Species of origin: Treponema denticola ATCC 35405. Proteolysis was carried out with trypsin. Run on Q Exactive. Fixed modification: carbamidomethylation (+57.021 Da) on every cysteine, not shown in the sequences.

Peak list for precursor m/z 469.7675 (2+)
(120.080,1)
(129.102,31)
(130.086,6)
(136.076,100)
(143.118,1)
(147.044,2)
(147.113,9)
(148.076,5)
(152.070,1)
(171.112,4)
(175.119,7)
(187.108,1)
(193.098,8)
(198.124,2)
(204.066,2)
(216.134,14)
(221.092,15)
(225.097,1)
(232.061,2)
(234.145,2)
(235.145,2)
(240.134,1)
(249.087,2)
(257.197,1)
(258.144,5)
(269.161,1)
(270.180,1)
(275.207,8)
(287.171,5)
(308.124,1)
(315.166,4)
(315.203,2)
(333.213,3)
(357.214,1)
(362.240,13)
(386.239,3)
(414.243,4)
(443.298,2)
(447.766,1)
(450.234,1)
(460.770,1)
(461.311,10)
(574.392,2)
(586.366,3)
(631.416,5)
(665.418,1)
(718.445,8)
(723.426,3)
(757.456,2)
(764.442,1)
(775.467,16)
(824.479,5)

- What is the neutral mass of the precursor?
  That works out to 937.520 Da: (m/z − 1.00728) × 2.

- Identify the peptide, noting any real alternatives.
  YGSGIVSKK - 0.99

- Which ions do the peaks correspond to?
  129.102,y1-18
130.086,y1-17
136.076,Imm-Y
143.118,internal-GI-28
147.113,y1
171.112,internal-GI
187.108,internal-VS
193.098,a2
198.124,internal-SK-18
216.134,internal-SK
221.092,b2
240.134,internal-SGI-18
257.197,y2-18
258.144,internal-SGI
270.180,internal-GIV
275.207,y2
308.124,b3
315.166,internal-GSGI
315.203,internal-VSK
357.214,internal-SGIV
362.240,y3
443.298,y4-18
461.311,y4
574.392,y5
631.416,y6
718.445,y7
757.456,y8-18
775.467,y8

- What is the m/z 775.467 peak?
  The annotation at m/z 775.467 is y8, which stands for the last 8 residues (GSGIVSKK), charge 1+.

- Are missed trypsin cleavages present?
  Missed cleavage count: 1; located after K8.

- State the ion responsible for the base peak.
  m/z 136.076, ion Imm-Y, the immonium ion of tyrosine.

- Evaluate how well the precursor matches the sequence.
  Referenced to the computed m/z of 469.7689, the error is -3.0 ppm.